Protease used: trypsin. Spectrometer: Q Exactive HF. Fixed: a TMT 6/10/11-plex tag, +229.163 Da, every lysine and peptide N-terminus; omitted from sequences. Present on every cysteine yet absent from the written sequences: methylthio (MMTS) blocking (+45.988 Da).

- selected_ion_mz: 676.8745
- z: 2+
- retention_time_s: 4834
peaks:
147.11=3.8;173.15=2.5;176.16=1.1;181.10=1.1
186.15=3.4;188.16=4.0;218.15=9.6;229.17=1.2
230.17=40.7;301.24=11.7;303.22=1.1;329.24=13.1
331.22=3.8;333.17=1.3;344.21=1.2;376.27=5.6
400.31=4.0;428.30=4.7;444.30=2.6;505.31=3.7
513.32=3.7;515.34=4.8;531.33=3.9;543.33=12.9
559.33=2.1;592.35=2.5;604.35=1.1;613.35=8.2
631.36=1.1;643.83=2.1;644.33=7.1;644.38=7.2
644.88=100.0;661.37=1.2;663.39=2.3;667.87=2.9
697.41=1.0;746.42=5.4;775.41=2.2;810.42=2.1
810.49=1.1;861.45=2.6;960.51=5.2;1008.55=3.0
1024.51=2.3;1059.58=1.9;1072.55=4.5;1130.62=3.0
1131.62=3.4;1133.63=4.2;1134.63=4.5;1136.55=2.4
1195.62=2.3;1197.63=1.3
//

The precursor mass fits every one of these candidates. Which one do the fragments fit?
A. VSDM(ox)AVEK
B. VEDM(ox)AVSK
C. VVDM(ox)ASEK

C fits best.

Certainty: 99%
Explained peaks:
whole tag 230.17
a1 301.24
b1 329.24
y1 376.27
a2 400.31
b2 428.30
y2 505.31
a3 515.34
b3 543.33
y3 592.35
parent-CH4SO++ 644.88
y4 663.39
parent-H2O++ 667.87
b5-CH4SO 697.41
y5-CH4SO 746.42
y5 810.42
y6-CH4SO 861.45
y7-CH4SO 960.51
y7 1024.51